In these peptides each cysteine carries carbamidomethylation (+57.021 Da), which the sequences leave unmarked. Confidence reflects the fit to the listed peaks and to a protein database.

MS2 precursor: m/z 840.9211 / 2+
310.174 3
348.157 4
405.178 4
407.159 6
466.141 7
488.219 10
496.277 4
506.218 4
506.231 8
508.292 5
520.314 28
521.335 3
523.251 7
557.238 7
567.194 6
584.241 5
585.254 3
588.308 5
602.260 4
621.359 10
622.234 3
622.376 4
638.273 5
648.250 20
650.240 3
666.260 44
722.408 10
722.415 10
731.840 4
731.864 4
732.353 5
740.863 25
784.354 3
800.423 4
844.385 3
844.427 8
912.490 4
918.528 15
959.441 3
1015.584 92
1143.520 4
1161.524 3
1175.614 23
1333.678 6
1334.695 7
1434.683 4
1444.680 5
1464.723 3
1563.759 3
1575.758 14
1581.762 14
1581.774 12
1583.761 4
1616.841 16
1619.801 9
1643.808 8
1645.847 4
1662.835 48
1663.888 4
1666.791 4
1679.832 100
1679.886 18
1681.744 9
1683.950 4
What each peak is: {"y2 +YK": 310.174, "y4 +PI": 520.314, "y5 +T": 621.359, "y6 +T": 722.408, "y8 +PV": 918.528, "y9 +P": 1015.584, "y9^2": 508.292, "y10 +C": 1175.614, "y10^2": 588.308, "y12 +GT": 1333.678, "y13^2 +M[+15.9949]": 740.863, "y14 +T": 1581.762, "b3 +VTM[+15.9949]": 348.157, "b4 +G": 405.178, "b5 +T": 506.231, "b6 +C": 666.260, "b9 +PPV": 959.441, "b11 +TT": 1161.524, "y13-H2O^2": 731.864, "y13-NH3^2": 732.353, "y14-H2O": 1563.759, "b5-H2O": 488.219, "b6-CH4SO": 602.260, "b6-H2O": 648.250, "b11-H2O": 1143.520, "int. TM[+15.9949]GT": 407.159, "int. M[+15.9949]GTC": 466.141, "int. PPVTT": 496.277}
ID: VTM[+15.9949]GTCPPVTTPIYK
Probability: 99%
Formula: C74H121N17O23S2 | Theoretical neutral mass: 1679.8263 Da | Precursor error: +0.8 ppm | Bonds covered: 11 of 14 | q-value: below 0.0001 | Order not shown by the fragments: P8-V9, P12-I13, Y14-K15

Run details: Sampled organism(s): Chryseobacterium nematophagum. Conditions of this sample: material: culture supernatant (secreted proteins); genotype: wild type; time: overnight culture; extract: TCA precipitation. Protein digestion was performed with trypsin. Mass spectrometer used: timsTOF HT.